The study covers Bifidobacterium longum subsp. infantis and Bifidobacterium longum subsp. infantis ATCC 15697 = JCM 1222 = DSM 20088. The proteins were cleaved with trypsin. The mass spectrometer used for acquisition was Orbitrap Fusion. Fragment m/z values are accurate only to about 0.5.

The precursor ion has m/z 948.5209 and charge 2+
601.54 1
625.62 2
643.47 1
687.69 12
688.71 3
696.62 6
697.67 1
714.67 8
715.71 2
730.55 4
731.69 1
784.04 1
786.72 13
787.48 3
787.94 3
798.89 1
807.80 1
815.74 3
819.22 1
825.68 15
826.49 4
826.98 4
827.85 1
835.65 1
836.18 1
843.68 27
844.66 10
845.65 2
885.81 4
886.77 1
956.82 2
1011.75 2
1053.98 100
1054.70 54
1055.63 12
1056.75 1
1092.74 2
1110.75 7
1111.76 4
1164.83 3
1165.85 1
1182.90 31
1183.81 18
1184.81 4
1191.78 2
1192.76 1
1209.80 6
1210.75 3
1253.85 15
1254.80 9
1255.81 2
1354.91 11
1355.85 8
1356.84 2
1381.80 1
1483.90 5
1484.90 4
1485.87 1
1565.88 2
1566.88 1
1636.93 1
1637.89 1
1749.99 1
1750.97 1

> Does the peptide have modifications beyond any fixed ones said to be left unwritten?
No reportable modification.

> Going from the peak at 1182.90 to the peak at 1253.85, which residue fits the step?
For a gap of 70.95, the match is alanine (A), with residue mass 71.04.

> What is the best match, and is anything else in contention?
LLGEETAEPAVVGDLAALK, 99%

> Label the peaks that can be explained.
687.69 y7 | 786.72 y8 | 885.81 y9 | 1053.98 y11 | 1182.90 y12 | 1253.85 y13 | 1354.91 y14 | 1483.90 y15 | 714.67 b7 | 843.68 b8 | 1110.75 b11 | 1209.80 b12 | 1164.83 y12-H2O | 625.62 b6-H2O | 696.62 b7-H2O | 825.68 b8-H2O | 815.74 a8 | 688.71 y7 M+1 | 697.67 b7-H2O M+1 | 715.71 b7 M+1 | 826.49 b8-H2O M+1 | 844.66 b8 M+1 | 886.77 y9 M+1 | 1111.76 b11 M+1 | 1183.81 y12 M+1 | 1210.75 b12 M+1 | 1254.80 y13 M+1 | 1355.85 y14 M+1 | 1484.90 y15 M+1